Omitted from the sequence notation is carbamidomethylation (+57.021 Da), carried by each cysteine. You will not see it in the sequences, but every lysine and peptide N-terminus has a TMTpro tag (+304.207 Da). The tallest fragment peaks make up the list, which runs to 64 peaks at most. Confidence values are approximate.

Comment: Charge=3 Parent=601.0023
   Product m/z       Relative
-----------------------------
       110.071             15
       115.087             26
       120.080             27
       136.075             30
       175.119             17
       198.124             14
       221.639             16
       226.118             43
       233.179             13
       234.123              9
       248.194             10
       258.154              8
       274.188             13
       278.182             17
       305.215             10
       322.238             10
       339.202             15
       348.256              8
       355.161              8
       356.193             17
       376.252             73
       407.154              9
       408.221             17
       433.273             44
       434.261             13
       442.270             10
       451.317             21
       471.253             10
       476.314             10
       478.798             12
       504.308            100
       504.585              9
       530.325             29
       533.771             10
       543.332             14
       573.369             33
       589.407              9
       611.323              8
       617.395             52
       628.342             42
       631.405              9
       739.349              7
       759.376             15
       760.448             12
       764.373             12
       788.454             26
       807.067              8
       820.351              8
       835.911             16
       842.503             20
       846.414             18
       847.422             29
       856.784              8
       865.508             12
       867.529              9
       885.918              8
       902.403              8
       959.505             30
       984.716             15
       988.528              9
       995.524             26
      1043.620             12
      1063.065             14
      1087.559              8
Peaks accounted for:
175.119,y1 +R
274.188,y2 +V
628.342,y5 +PQE
759.376,y6 +M
846.414,y7 +S
959.505,y8 +I
1087.559,y9 +Q
433.273,b1 +Q
504.308,b2 +A
617.395,b3 +L
842.503,b5 +PQ
476.314,a2
339.202,int. LPQ
355.161,int. PQE
305.215,whole tag
Putative peptide: QALPQISMPQEVR, 99%
PTMs: only the fixed ones
Chemical formula: C72[13C]7H134N20[15N]2O23S
Error: -2.1 ppm
Explained intensity: 34%
Bond coverage: 10 of 12
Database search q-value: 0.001
Measured neutral mass: 1799.985 Da
Cleavage: one end was not made by the enzyme

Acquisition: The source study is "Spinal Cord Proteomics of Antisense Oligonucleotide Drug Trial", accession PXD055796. Source organism: Homo sapiens. Cleavage enzyme: trypsin. The instrument was Orbitrap Astral, and the fragmentation method was HCD.